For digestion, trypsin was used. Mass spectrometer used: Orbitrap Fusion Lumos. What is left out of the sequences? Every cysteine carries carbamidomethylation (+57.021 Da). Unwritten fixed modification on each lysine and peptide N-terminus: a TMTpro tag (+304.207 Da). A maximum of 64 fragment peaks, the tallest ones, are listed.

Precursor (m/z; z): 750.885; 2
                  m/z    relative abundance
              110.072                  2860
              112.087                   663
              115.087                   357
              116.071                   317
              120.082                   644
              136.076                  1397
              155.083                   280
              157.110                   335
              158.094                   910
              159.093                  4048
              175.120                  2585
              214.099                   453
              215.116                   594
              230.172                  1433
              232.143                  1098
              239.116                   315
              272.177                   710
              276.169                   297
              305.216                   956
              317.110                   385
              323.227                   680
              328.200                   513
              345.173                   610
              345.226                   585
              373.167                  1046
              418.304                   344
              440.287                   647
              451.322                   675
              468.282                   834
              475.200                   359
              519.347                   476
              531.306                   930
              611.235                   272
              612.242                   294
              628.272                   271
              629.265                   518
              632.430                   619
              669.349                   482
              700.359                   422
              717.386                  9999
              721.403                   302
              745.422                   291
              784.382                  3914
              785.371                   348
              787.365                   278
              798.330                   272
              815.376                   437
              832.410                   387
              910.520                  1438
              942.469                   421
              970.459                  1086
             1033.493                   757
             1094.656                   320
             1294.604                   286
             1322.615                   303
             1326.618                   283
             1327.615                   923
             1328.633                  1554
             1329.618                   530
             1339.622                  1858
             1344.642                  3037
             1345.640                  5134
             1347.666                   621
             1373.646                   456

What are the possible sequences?
YSNDWWIGR (prob. 0.99)

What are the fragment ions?
ion	m/z
imm. R-NH3	112.09
imm. Y	136.08
y1-H2O	157.11
y1-NH3	158.09
imm. W	159.09
y1	175.12
y2-NH3	215.12
y2	232.14
tag ion	305.22
internal-SND	317.11
y3-NH3	328.20
internal-WW-CO	345.17
y3	345.23
internal-WW	373.17
a1	440.29
b1	468.28
y4	531.31
b3	669.35
y5-NH3	700.36
y5	717.39
b4	784.38
y6-NH3	815.38
y6	832.41
a5	942.47
b5	970.46
y8	1033.49

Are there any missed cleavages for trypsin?
The peptide contains none.

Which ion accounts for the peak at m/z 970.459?
Ion: b5. m/z: 970.459. Corresponds to the first 5 residues (YSNDW), charge 1+.

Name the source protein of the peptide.
Voltage-dependent L-type calcium channel subunit beta-3 (Cacnb3, P54285), residues 99 to 107.

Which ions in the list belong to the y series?
y1, y2, y3, y4, y5, y6 and y8.